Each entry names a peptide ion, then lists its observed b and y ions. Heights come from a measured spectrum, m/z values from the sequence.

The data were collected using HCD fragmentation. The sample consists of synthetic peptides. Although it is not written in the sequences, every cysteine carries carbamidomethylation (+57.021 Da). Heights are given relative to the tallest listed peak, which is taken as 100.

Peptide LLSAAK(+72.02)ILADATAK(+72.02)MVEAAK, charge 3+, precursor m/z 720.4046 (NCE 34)
peak 145.097 14 y3++
peak 147.113 40 y1
peak 218.150 30 y2
peak 227.175 53 b2
peak 289.187 48 y3
peak 314.207 28 b3
peak 328.703 8 b6++
peak 385.245 38 b4
peak 418.230 66 y4
peak 424.731 12 y7++
peak 441.787 6 b8++
peak 456.282 33 b5
peak 460.250 7 y8++
peak 477.305 3 b9++
peak 510.773 5 y9++
peak 517.298 53 y5
peak 648.339 100 y6
peak 656.398 71 b6
peak 769.482 50 b7
peak 848.455 93 y7
peak 882.566 16 b8
peak 919.492 63 y8
peak 953.603 7 b9
peak 1020.539 46 y9
peak 1068.630 11 b10
peak 1091.577 16 y10
peak 1139.667 3 b11
peak 1206.604 25 y11
peak 1277.641 27 y12
peak 1311.752 3 b13
peak 1390.725 16 y13
peak 1503.809 4 y14

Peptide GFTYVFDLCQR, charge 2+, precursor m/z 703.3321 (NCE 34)
peak 175.119 100 y1
peak 205.097 14 b2
peak 306.145 9 b3
peak 576.292 9 y4
peak 691.319 11 y5
peak 838.388 37 y6
peak 937.456 15 y7
peak 1100.519 8 y8

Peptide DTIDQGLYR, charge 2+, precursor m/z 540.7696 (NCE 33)
peak 175.119 25 y1
peak 217.082 30 b2
peak 330.166 3 b3
peak 338.182 10 y2
peak 376.190 3 y6++
peak 445.193 2 b4
peak 451.266 3 y3
peak 508.288 37 y4
peak 636.346 52 y5
peak 751.373 100 y6
peak 864.457 38 y7
peak 965.505 2 y8

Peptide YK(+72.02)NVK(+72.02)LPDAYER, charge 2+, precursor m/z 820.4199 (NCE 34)
peak 175.119 29 y1
peak 304.162 3 y2
peak 364.187 62 b2
peak 467.225 5 y3
peak 478.230 45 b3
peak 538.262 58 y4
peak 577.298 17 b4
peak 653.289 5 y5
peak 750.342 100 y6
peak 777.414 5 b5
peak 863.426 56 y7
peak 890.498 4 b6
peak 1063.542 89 y8
peak 1162.610 32 y9
peak 1276.653 100 y10

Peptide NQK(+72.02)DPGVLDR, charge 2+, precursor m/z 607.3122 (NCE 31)
peak 175.119 18 y1
peak 243.109 26 b2
peak 290.146 4 y2
peak 328.156 1 b5++
peak 328.690 7 y6++
peak 386.203 1 y7++
peak 403.230 12 y3
peak 443.225 12 b3
peak 486.261 1 y8++
peak 502.298 3 y4
peak 520.256 1 b9++
peak 550.291 1 y9++
peak 558.252 4 b4
peak 559.320 4 y5
peak 655.305 1 b5
peak 656.373 100 y6
peak 712.326 1 b6
peak 771.400 21 y7
peak 811.394 1 b7
peak 971.516 20 y8
peak 1039.505 1 b9

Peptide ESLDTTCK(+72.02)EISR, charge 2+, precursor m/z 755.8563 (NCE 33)
peak 175.119 57 y1
peak 217.082 66 b2
peak 262.151 100 y2
peak 330.166 18 b3
peak 375.235 63 y3
peak 445.193 12 b4
peak 504.278 73 y4
peak 704.394 95 y5

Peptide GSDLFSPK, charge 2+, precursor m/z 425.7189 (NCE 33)
peak 145.061 16 b2
peak 147.113 36 y1
peak 244.166 100 y2
peak 260.088 11 b3
peak 296.179 2 y5++
peak 331.198 41 y3
peak 478.266 30 y4
peak 591.350 20 y5
peak 706.377 27 y6

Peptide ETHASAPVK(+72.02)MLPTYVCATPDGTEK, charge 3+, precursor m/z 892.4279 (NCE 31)
peak 147.113 51 y1
peak 276.155 18 y2
peak 299.135 10 b6++
peak 347.661 11 b7++
peak 368.156 10 b3
peak 397.196 23 b8++
peak 434.225 24 y4
peak 439.194 26 b4
peak 497.254 100 b9++
peak 526.226 25 b5
peak 549.251 20 y5
peak 562.774 34 b10++
peak 597.263 75 b6
peak 619.316 3 b11++
peak 620.779 8 y11++
peak 646.304 79 y6
peak 694.315 6 b7
peak 747.352 34 y7
peak 793.384 46 b8
peak 818.389 33 y8
peak 849.432 11 b15++
peak 993.500 48 b9
peak 1064.016 1 b19++
peak 1124.541 50 b10
peak 1223.093 10 y22++
peak 1237.625 41 b11
peak 1435.725 2 b13

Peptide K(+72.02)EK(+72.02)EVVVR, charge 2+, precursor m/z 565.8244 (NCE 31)
peak 175.119 100 y1
peak 274.187 10 y2
peak 301.187 4 y5++
peak 330.166 37 b2
peak 373.256 12 y3
peak 401.245 3 y6++
peak 429.234 9 b6++
peak 472.324 18 y4
peak 530.282 33 b3
peak 601.367 44 y5
peak 659.325 7 b4
peak 801.483 85 y6
peak 930.525 46 y7

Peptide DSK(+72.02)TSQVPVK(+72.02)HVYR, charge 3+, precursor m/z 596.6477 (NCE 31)
peak 175.119 30 y1
peak 203.066 7 b2
peak 219.129 3 y3++
peak 287.658 1 y4++
peak 338.182 10 y2
peak 387.716 3 y5++
peak 403.182 22 b3
peak 437.251 10 y3
peak 458.225 4 b8++
peak 485.777 55 y7++
peak 504.230 6 b4
peak 535.311 14 y8++
peak 574.310 31 y4
peak 642.857 11 y10++
peak 676.346 1 b11++
peak 693.380 15 y11++
peak 774.426 12 y5
peak 793.438 2 y12++
peak 807.412 1 b13++
peak 818.389 3 b7
peak 873.494 12 y6
peak 970.547 100 y7
peak 1069.615 10 y8
peak 1197.674 1 y9
peak 1284.706 2 y10

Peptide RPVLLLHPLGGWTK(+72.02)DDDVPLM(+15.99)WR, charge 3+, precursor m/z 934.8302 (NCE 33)
peak 175.119 14 y1
peak 361.198 6 y2
peak 415.274 54 b7++
peak 463.800 9 b8++
peak 466.314 4 b4
peak 520.342 10 b9++
peak 548.853 9 b10++
peak 577.364 15 b11++
peak 579.398 12 b5
peak 621.318 3 y4
peak 670.404 7 b12++
peak 692.482 58 b6
peak 718.370 26 y5
peak 720.927 4 b13++
peak 817.439 11 y6
peak 829.541 100 b7
peak 878.499 5 b15++
peak 932.466 4 y7
peak 987.475 9 y16++
peak 993.526 9 b17++
peak 1039.677 5 b9
peak 1047.493 9 y8
peak 1153.720 5 b11
peak 1162.520 14 y9
peak 1362.636 7 y10
peak 1463.683 8 y11
peak 1763.806 3 y14

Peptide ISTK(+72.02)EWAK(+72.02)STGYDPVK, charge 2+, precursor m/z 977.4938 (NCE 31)
peak 147.113 54 y1
peak 201.123 17 b2
peak 246.181 5 y2
peak 302.171 29 b3
peak 343.234 100 y3
peak 458.261 42 y4
peak 502.287 8 b4
peak 533.774 1 y9++
peak 569.293 1 y10++
peak 621.324 7 y5
peak 631.330 10 b5
peak 662.333 3 y11++
peak 678.346 27 y6
peak 779.393 35 y7
peak 806.380 1 b13++
peak 817.409 5 b6
peak 866.425 78 y8
peak 888.446 10 b7
peak 920.952 1 y15++
peak 1066.542 57 y9
peak 1088.562 3 b8
peak 1137.579 70 y10
peak 1175.594 1 b9
peak 1323.658 64 y11
peak 1452.701 34 y12
peak 1611.754 1 b13
peak 1652.817 3 y13
peak 1840.896 1 y15